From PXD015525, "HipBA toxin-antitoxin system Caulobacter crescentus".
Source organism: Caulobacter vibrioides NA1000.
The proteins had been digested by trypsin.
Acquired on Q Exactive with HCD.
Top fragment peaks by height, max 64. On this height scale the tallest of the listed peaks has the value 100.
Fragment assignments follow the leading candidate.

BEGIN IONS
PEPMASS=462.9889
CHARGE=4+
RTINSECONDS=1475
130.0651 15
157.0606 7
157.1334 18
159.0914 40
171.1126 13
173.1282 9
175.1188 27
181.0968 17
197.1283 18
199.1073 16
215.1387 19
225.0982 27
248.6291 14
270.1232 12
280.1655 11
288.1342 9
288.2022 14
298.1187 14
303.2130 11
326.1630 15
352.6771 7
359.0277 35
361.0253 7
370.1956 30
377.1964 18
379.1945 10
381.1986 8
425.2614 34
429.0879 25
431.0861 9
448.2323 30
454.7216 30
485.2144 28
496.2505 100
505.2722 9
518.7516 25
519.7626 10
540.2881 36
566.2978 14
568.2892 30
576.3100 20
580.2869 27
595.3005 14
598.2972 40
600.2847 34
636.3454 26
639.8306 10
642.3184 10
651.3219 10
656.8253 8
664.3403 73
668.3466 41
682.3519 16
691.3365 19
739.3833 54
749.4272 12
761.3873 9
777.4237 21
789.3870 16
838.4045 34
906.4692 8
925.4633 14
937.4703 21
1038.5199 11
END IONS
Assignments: [(175.1188, "y1 +R"), (288.2022, "y2 +L"), (425.2614, "y3 +H"), (540.2881, "y4 +D"), (668.3466, "y5 +Q"), (739.3833, "y6 +A"), (370.1956, "y6^2+"), (925.4633, "y7 +W"), (682.3519, "b6"), (651.3219, "y5-NH3"), (326.1630, "y5-NH3^2+"), (454.7216, "y7-NH3^2+"), (518.7516, "y8-H2O^2+"), (496.2505, "b4-H2O"), (248.6291, "b4-H2O^2+"), (664.3403, "b6-H2O"), (777.4237, "b7-H2O"), (906.4692, "b8-H2O"), (215.1387, "a2"), (159.0914, "W immonium")]
Call: ELDRPALEWAQDHLR
Posterior probability: 0.99
Modified residues: none
Elemental formula: C81H125N25O25
Calculated monoisotopic mass: 1847.9278 Da
Backbone bonds with an ion: 8 of 14
Protein: UPF0246 protein CCNA_03496 (CCNA_03496, B8H5B6)
Protein positions: 93-107
Species: Caulobacter vibrioides
Residues the ladder does not order: E1-A6, L7-E8